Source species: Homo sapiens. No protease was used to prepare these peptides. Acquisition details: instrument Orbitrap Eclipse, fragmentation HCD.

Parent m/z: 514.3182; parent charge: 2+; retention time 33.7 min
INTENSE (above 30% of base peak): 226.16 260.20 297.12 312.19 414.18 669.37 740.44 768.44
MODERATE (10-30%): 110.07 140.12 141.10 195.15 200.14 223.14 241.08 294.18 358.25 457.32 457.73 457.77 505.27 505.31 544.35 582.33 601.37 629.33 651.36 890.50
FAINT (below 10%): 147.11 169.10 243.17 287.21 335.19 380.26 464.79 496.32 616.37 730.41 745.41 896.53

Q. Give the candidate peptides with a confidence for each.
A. RPLTNSVKL
ID confidence: 0.98

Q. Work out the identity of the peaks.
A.
mz,ion
260.20,y2
582.33,b5
669.37,b6
335.19,b6++
768.44,b7
896.53,b8
243.17,y2-NH3
651.36,b6-H2O
740.44,a7
505.31,precursor-H2O++
294.18,int(PLT-H2O)
312.19,int(PLT)

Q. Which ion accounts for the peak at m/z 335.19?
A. You are looking at b6++ at m/z 335.19, which corresponds to the first 6 residues (RPLTNS), charge 2+.

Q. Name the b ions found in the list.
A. b5, b6, b7 and b8.

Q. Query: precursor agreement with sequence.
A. The calculated m/z is 514.3166, so the error is +3.2 ppm.

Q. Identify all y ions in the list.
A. y2.